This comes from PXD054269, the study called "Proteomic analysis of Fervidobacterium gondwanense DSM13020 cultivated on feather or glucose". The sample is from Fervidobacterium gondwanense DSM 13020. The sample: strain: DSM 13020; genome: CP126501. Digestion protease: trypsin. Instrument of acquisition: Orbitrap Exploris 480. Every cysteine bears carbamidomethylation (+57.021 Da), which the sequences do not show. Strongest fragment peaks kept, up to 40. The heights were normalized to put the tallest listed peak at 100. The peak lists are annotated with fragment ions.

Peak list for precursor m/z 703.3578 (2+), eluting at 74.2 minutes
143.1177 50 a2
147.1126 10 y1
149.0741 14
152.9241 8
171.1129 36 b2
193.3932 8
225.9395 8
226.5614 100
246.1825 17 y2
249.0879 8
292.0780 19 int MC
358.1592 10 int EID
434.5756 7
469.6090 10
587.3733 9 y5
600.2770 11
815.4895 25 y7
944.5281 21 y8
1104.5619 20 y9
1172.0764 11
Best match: AVMCEIDELVVK
Match confidence: 99%
Modifications: only the fixed ones
Source protein: Polyamine aminopropyltransferase (speE, A0A1M7SWV7)
Residues: 112-123
Order taken from the database: A1-V2, I6-D7, E8-V10